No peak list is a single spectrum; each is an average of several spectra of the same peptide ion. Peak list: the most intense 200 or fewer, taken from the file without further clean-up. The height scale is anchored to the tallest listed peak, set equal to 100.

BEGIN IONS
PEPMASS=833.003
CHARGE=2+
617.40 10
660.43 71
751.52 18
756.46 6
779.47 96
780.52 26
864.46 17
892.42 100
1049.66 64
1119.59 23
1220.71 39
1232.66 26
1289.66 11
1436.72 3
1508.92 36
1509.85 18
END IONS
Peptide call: (tmt)-TDGIYIINLGK(tmt)
Assignment confidence: 0.99
PTMs: a TMT 6/10/11-plex tag on the N-terminus and a TMT 6/10/11-plex tag on K11
Calculated mass: 1663.9915 Da
Bonds covered: 7 of 10
Order taken from the database: T1-I4
Annotated peaks: 660.43 is y4+; 1049.66 is y7+; 779.47 is b5+; 892.42 is b6+; 1119.59 is b8+; 1232.66 is b9+; 1289.66 is b10+; 756.46 is y5-NH3+; 864.46 is a6+; 780.52 is b5+ 13C

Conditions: This sample is of Zea mays origin. Fragmentation type: CID. Fragment tolerance: 0.5 m/z.